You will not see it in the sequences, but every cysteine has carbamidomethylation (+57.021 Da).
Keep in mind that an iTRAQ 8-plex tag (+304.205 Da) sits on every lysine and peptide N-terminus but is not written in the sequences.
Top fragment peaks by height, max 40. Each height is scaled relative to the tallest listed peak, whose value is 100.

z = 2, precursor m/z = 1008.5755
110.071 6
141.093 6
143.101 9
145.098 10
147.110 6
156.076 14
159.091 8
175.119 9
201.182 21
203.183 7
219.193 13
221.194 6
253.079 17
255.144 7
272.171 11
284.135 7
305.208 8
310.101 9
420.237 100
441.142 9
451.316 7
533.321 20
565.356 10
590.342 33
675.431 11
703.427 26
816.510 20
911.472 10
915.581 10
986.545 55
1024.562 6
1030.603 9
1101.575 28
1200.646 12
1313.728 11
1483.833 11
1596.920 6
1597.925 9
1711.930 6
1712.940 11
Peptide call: DIGILVN[Deamidated]NVGMLVTPR
Estimated probability: 0.99
Other contenders: none close
Molecular formula: C82[13C]7H154N23[15N]O26S; Theoretical neutral mass: 2015.1392 Da; Precursor mass error: -1.4 ppm; Intensity explained: 65%; Backbone bonds with an ion: 9 of 15; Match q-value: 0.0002; Source protein: Inactive hydroxysteroid dehydrogenase-like protein 1 (C7M84_002736, A0A3R7P8K1); Species: Penaeus vannamei; Neutral mass: 2015.136 Da
Interpreted peaks: 175.119 y1; 255.144 y2-NH3; 272.171 y2; 420.237 b1; 533.321 b2; 590.342 b3; 675.431 a4; 703.427 b4; 816.510 b5; 915.581 b6; 986.545 y9; 1030.603 b7; 1101.575 y10; 1200.646 y11; 1313.728 y12; 1483.833 y14; 1596.920 y15; 1597.925 y15 isotope

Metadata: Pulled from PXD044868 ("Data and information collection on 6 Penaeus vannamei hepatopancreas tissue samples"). Derived from Penaeus vannamei. Recorded for this sample: material: hepatopancreas; treatment: white spot syndrome virus infection; time: 12 h post infection. The peptides come from proteins digested with trypsin. Acquisition instrument: Q Exactive HF.